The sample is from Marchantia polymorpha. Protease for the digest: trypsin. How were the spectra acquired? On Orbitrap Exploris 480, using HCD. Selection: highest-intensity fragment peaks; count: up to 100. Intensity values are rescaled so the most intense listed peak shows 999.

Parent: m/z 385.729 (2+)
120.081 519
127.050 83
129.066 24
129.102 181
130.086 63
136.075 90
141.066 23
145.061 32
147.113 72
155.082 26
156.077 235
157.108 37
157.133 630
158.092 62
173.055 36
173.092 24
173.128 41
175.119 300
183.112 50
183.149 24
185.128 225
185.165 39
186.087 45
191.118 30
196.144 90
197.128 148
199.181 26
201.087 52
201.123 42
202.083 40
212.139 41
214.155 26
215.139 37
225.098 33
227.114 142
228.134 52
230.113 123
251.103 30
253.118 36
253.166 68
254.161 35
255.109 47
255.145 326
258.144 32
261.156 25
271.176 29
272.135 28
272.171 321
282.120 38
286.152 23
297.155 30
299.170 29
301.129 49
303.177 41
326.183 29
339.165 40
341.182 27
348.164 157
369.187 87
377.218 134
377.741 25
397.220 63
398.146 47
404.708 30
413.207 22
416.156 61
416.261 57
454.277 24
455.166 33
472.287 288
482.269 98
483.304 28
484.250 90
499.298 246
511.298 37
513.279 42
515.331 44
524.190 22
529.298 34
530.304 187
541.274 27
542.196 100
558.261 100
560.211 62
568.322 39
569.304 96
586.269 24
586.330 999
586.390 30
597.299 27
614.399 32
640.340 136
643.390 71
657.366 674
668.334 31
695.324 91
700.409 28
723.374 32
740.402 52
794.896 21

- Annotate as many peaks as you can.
  157.108: y1-H2O; 157.133: a2; 158.092: y1-NH3; 173.128: internal-SI-CO; 175.119: y1; 183.112: internal-SI-H2O; 185.128: b2; 186.087: internal-AN; 201.123: internal-SI; 202.083: internal-NS; 228.134: y4-NH3²⁺; 254.161: y2-H2O; 255.145: y2-NH3; 271.176: a3; 272.171: y2; 299.170: b3; 377.218: precursor-NH3²⁺; 454.277: y4-H2O; 472.287: y4; 568.322: y5-H2O; 569.304: y5-NH3; 586.330: y5; 640.340: y6-NH3; 657.366: y6

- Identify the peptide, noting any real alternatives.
  LANSIPR [90%]